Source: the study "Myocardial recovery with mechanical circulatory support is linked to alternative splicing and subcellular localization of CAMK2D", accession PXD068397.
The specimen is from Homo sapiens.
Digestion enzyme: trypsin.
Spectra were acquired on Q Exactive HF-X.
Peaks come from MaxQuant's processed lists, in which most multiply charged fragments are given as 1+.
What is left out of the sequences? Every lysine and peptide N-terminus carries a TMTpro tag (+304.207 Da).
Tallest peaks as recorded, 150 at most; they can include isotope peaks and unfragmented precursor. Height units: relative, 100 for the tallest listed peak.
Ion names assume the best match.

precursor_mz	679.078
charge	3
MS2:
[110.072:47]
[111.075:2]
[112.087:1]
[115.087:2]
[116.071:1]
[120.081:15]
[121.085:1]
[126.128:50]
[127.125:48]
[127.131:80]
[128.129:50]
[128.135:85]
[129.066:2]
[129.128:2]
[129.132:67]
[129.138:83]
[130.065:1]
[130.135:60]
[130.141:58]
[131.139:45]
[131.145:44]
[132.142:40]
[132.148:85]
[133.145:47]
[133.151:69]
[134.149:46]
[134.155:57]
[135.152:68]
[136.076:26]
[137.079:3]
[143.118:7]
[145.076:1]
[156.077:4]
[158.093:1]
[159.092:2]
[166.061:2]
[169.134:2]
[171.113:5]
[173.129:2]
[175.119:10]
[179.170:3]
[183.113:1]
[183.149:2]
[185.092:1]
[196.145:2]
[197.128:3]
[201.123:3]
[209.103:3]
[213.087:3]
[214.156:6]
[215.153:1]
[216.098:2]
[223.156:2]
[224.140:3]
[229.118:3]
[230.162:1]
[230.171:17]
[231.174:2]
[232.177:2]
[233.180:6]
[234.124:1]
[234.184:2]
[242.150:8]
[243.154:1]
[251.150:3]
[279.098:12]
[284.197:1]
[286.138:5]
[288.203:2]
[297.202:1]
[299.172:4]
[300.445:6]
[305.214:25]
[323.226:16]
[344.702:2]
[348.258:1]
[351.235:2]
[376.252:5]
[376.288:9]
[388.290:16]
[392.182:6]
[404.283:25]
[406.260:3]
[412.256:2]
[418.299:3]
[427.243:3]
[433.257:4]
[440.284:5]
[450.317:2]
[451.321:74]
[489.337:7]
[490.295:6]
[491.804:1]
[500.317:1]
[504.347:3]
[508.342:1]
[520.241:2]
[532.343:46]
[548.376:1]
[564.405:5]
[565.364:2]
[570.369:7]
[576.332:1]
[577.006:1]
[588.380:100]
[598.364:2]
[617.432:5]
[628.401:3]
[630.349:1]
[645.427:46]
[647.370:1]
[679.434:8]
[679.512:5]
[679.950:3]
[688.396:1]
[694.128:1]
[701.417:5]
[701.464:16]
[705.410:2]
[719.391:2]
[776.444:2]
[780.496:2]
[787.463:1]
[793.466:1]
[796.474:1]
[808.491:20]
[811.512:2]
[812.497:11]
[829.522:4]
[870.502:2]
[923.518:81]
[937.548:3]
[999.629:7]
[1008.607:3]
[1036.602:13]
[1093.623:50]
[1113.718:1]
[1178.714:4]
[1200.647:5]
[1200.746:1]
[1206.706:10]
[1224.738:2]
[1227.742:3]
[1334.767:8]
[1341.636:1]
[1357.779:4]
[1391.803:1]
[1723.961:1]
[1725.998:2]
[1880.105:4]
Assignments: 451.321 y1, 588.380 y2, 701.464 y3, 351.235 y3(2+), 829.522 y4, 999.629 y6, 500.317 y6(2+), 1227.742 y8, 404.283 b1, 532.343 b2, 645.427 b3, 808.491 b4, 923.518 b5, 1036.602 b6, 1093.623 b7, 1206.706 b8, 1334.767 b9, 570.369 y2-H2O, 811.512 y4-H2O, 812.497 y4-NH3, 491.804 y6-NH3(2+), 628.401 b3-NH3, 376.288 a1, 504.347 a2, 617.432 a3, 780.496 a4, 1008.607 a6, 1178.714 a8, 143.118 int. LG-CO, 171.113 int. LG, 201.123 int. DL-CO, 214.156 int. QL-CO, 223.156 int. IH-CO, 229.118 int. DL, 242.150 int. QL, 251.150 int. IH, 279.098 int. YD, 284.197 int. LGL, 286.138 int. DLG, 299.172 int. GLQ, 392.182 int. LYD, 412.256 int. LGLQ, 520.241 int. QLYD, 110.072 H immonium, 136.076 Y immonium, 305.214 cleaved tag, 126.128 tag reporter, 127.125 tag reporter, 127.131 tag reporter, 128.129 tag reporter, 128.135 tag reporter, 129.128 tag reporter, 129.132 tag reporter, 129.138 tag reporter, 130.135 tag reporter, 130.141 tag reporter, 131.139 tag reporter, 131.145 tag reporter, 132.142 tag reporter, 132.148 tag reporter, 133.145 tag reporter, 133.151 tag reporter, 134.149 tag reporter, 134.155 tag reporter, 135.152 tag reporter, 111.075 H immonium iso1, 137.079 Y immonium iso1, 243.154 int. QL iso1
Potential peptides: {"VQLYDLGLQIHK": 0.99}
PTMs: only the fixed ones; Calculated monoisotopic mass: 2034.2123 Da; Intensity explained: 87%; Protein: Lipopolysaccharide-binding protein (LBP, P18428); Residues: 456-467; Protein's organism: Homo sapiens; Neutral mass: 2034.212 Da